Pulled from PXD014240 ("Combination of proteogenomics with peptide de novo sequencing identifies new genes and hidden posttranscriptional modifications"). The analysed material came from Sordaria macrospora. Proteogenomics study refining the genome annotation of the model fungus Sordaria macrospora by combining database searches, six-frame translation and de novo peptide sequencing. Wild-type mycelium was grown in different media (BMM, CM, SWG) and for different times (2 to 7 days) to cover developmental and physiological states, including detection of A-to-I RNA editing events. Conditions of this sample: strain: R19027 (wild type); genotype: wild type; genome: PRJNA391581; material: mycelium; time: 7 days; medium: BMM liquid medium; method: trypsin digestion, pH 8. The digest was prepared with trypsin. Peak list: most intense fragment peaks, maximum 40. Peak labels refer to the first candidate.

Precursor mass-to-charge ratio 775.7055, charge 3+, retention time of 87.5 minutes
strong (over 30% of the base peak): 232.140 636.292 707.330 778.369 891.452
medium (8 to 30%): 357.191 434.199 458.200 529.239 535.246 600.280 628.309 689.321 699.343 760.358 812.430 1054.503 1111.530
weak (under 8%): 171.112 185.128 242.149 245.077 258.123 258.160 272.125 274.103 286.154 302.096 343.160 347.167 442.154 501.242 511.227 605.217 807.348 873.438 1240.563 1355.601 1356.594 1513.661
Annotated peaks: 232.140 = y2 +GR, 347.167 = y3 +D, 434.199 = y4 +S, 535.246 = y5 +T, 636.292 = y6 +T, 707.330 = y7 +A, 778.369 = y8 +A, 891.452 = y9 +L, 1054.503 = y10 +Y, 1111.530 = y11 +G, 1240.563 = y12 +E, 1355.601 = y13 +D, 1513.661 = y15 +SA, 272.125 = b3 +GDV, 458.200 = b4 +W, 529.239 = b5 +A, 628.309 = b6 +V, 699.343 = b7 +A, 812.430 = b8 +L, 689.321 = y7-H2O, 760.358 = y8-H2O, 873.438 = y9-H2O, 511.227 = b5-H2O, 501.242 = a5, 171.112 = int. AV, 185.128 = int. AL, 242.149 = int. AVA, 245.077 = int. DE, 258.123 = int. WA, 258.160 = int. VW-CO, 274.103 = int. SAD, 286.154 = int. VW, 302.096 = int. DEG, 357.191 = int. VWA, 1356.594 = y13 iso1
ID: GDVWAVALSADEGYLAATTSDGR - 0.99
Error: +1.1 ppm
Bonds covered: 18 of 22
Observed mass: 2324.095 Da